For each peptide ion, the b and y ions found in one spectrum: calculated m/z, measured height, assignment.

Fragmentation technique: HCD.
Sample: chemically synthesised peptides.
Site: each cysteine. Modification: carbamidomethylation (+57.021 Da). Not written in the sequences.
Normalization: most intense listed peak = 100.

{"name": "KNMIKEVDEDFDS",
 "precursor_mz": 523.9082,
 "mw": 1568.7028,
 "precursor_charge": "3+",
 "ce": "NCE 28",
 "mz": [106.050,221.077,243.145,372.707,374.186,422.241,479.755,487.270,544.276,601.790,615.365,675.324,732.837,744.407,843.476,958.503,1202.572],
 "intensity": [92,24,3,2,5,6,12,20,8,100,5,18,83,7,7,4,4],
 "label": ["y1+","y2+","b2+","b6++","b3+","b7++","b8++","b4+","b9++","b10++","b5+","b11++","b12++","b6+","b7+","b8+","b10+"]}

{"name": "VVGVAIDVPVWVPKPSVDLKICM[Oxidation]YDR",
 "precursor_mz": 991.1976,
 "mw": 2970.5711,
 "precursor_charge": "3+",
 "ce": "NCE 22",
 "mz": [175.119,199.144,256.166,355.234,426.271,539.355,557.773,654.382,753.451,756.863,869.437,918.971,1012.011,1110.071,1114.538,1159.605,1217.119,1273.661,1309.179,1387.224],
 "intensity": [6,13,15,17,16,10,5,20,28,4,23,11,9,100,4,18,45,32,54,18],
 "label": ["y1+","b2+","b3+","b4+","b5+","b6+","y8++","b7+","b8+","y12++","y14++","y15++","y16++","y18++","y8+","y19++","y20++","y21++","y22++","y24++"]}

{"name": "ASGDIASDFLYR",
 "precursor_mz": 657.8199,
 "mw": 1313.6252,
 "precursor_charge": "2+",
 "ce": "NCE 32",
 "mz": [159.076,175.119,216.098,331.125,338.182,444.209,451.266,492.761,515.246,598.335,602.278,622.301,713.362,717.305,800.394,864.373,871.431,984.515,1099.542,1156.563,1243.595],
 "intensity": [17,10,3,38,7,7,4,1,2,24,1,1,12,1,53,1,100,22,6,15,2],
 "label": ["b2+","y1+","b3+","b4+","y2+","b5+","y3+","y8++","b6+","y4+","b7+","y11++","y5+","b8+","y6+","b9+","y7+","y8+","y9+","y10+","y11+"]}

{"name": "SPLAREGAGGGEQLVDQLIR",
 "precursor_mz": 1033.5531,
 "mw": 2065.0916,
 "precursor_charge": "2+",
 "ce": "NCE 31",
 "mz": [175.119,185.092,288.203,298.176,369.213,401.287,525.314,529.346,605.794,644.373,654.357,662.336,743.441,769.384,782.416,833.413,839.437,849.450,856.525,884.969,889.955,941.511,984.584,990.037,1082.522,1170.648,1210.581,1227.669,1284.691,1412.749,1422.734,1537.760,1541.792,1891.987],
 "intensity": [25,2,4,2,4,2,7,100,4,4,9,7,2,3,2,2,2,2,2,5,2,4,7,2,9,2,4,2,5,6,2,29,3,2],
 "label": ["y1+","b2+","y2+","b3+","b4+","y3+","b5+","y4+","b13++","y5+","b6+","b14++","y6+","b16++","b8+","b17++","b9+","y16++","y7+","y17++","b18++","y18++","y8+","y19++","b12+","y10+","b13+","y11+","y12+","y14+","b15+","b16+","y15+","b19+"]}

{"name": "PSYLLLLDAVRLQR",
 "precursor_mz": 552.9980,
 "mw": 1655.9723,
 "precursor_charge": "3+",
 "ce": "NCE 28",
 "mz": [175.119,185.092,348.155,371.738,429.251,461.239,485.793,542.335,574.324,598.877,655.419,736.951,780.467,915.519],
 "intensity": [3,24,15,13,5,12,10,38,6,66,50,92,100,2],
 "label": ["y1+","b2+","b3+","y6++","y7++","b4+","y8++","y9++","b5+","y10++","y11++","y12++","y13++","b8+"]}

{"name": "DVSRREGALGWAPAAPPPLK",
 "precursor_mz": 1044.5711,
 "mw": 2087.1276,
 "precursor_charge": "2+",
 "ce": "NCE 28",
 "mz": [357.250,454.302,458.236,551.355,614.337,622.392,733.879,743.379,769.397,790.482,817.924,861.519,866.450,937.523,971.518,987.058,1298.660,1537.787],
 "intensity": [5,19,4,88,11,9,4,5,19,15,15,4,9,6,23,100,5,6],
 "label": ["y3+","y4+","b4+","y5+","b5+","y6+","b14++","b6+","b15++","y8+","b16++","y9+","b17++","y18++","b19++","y19++","b12+","b15+"]}

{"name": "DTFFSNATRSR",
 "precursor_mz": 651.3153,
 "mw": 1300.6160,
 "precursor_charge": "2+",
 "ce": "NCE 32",
 "mz": [175.119,217.082,262.151,295.672,352.694,364.150,396.210,418.252,469.744,511.219,519.300,543.278,590.337,593.802,598.251,704.380,783.331,791.412,938.480,1040.480,1085.549,1127.512],
 "intensity": [9,8,5,1,2,9,3,1,9,2,2,13,2,100,1,3,1,9,5,2,1,2],
 "label": ["y1+","b2+","y2+","y5++","y6++","b3+","y7++","y3+","y8++","b4+","y4+","y9++","y5+","y10++","b5+","y6+","b7+","y7+","y8+","b9+","y9+","b10+"]}

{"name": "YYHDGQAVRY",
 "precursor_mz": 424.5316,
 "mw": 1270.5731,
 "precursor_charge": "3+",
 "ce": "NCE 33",
 "mz": [182.081,327.134,338.182,382.654,437.251,464.193,473.230,508.288,554.762,579.220,636.241,636.346,693.368,764.300,808.395],
 "intensity": [17,25,35,2,59,11,40,100,10,6,7,6,28,7,46],
 "label": ["y1+","b2+","y2+","b6++","y3+","b3+","y8++","y4+","y9++","b4+","b5+","y5+","y6+","b6+","y7+"]}